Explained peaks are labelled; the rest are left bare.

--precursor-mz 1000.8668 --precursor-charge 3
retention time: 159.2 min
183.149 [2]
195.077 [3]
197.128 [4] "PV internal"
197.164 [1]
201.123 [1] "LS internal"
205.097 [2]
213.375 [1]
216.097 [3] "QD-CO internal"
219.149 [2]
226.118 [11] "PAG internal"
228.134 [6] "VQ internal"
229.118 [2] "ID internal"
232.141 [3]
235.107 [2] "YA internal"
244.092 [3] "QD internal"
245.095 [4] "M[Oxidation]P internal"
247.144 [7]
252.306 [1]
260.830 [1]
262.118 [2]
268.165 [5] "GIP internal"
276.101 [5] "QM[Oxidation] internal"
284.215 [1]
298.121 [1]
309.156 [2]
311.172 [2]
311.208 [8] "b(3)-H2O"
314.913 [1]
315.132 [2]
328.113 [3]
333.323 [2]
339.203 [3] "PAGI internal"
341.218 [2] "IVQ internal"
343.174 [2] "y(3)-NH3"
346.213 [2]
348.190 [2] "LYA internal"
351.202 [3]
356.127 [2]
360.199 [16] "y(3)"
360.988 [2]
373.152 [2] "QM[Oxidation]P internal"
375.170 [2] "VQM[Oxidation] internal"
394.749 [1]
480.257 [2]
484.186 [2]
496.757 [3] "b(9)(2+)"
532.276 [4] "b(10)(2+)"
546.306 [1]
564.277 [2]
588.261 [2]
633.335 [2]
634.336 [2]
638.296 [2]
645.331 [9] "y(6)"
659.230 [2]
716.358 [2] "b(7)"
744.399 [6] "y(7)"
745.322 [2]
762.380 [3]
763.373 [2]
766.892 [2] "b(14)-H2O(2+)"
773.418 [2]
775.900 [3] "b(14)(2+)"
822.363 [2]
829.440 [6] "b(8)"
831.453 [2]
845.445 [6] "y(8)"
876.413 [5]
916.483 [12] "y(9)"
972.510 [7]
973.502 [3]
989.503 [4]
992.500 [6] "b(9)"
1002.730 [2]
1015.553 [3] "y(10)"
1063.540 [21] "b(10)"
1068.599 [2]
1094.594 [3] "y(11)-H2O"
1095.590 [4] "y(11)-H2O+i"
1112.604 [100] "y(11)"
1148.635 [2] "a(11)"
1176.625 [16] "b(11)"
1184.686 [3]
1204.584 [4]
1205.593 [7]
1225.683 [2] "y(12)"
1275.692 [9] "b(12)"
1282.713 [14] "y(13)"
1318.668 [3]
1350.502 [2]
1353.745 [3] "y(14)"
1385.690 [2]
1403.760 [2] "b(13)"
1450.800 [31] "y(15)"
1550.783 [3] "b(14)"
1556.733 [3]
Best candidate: KLSGQDSLYAIVQM[Oxidation]PAGIPVATVGIDNAR (high)
Modifications: oxidation on M14
Precursor error: +1.2 ppm
Matched intensity: 74%
Cleavages seen: 18 of 28
Protein's organism: Chlorobaculum tepidum
Measured neutral mass: 2999.579 Da
Order not shown by the fragments: K1-S7, G24-D26, N27-R29
Looks chimeric with: GFGFVEMPDDAEANEAISQLNESSLNGR, charge 3, m/z 999.79; its peaks: b(2) (205.097); y(2) (232.141); b(3) (262.118); y(6) (633.335); y(8) (876.413); y(9) (989.503); y(11) (1204.584)

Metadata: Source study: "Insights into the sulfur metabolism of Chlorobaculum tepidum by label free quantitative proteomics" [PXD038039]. Sample from Chlorobaculum tepidum TLS. Recorded for this sample: material: whole cell lysate; time: 20 hours post incubation. Protease used: trypsin. Fragmented by HCD.